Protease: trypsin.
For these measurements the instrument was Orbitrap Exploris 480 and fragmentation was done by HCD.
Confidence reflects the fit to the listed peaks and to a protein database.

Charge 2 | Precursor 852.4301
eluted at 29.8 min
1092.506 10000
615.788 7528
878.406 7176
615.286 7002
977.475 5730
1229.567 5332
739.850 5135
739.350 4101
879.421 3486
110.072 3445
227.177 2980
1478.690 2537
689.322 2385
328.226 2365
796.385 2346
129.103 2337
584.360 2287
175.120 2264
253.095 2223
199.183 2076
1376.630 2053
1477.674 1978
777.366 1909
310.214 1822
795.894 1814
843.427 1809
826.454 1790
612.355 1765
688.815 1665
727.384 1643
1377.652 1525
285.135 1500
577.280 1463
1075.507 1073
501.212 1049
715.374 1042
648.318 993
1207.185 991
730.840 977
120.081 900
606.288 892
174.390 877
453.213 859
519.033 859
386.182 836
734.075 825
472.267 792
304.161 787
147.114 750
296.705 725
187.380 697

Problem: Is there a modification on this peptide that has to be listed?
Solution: No, none to report.

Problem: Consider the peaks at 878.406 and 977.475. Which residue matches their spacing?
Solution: The separation is 99.069, consistent with valine (V) at residue mass 99.068.

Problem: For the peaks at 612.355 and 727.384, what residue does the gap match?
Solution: The spacing comes out at 115.029. That corresponds to aspartate (D), residue mass 115.027.

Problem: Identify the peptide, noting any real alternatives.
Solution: ILTFHDVTEAAAMER
Reliability: high, 99%

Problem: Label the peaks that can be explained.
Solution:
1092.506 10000 y10
615.788 7528 y11++ M+1
878.406 7176 y8
615.286 7002 y11++
977.475 5730 y9
1229.567 5332 y11
739.850 5135 y13++ M+1
739.350 4101 y13++
879.421 3486 ?
110.072 3445 Imm-H
227.177 2980 b2
1478.690 2537 ?
689.322 2385 y12++ M+1
328.226 2365 b3
796.385 2346 ?
129.103 2337 ?
584.360 2287 a5
175.120 2264 y1
253.095 2223 int HD
199.183 2076 a2
1376.630 2053 y12
1477.674 1978 y13
777.366 1909 y7
310.214 1822 b3-H2O
795.894 1814 y14++
843.427 1809 prec-H2O++
826.454 1790 b7
612.355 1765 b5
688.815 1665 y12++
727.384 1643 b6
1377.652 1525 ?
285.135 1500 int FH
577.280 1463 y5
1075.507 1073 ?
501.212 1049 int TFHD
715.374 1042 ?
648.318 993 y6
1207.185 991 ?
730.840 977 y13-NH3++
120.081 900 Imm-F
606.288 892 y11-H2O++
174.390 877 ?
453.213 859 int HDVT
519.033 859 ?
386.182 836 int TFH
734.075 825 ?
472.267 792 ?
304.161 787 y2
147.114 750 ?
296.705 725 ?
187.380 697 ?

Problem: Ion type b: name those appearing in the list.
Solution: b2, b3, b5, b6 and b7.

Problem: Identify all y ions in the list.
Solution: y1, y2, y5, y6, y7, y8, y9, y10, y11, y12, y13 and y14.

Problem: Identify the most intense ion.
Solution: The signal at m/z 1092.506 is annotated y10: the last 10 residues (DVTEAAAMER), charge 1+.

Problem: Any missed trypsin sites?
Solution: None present.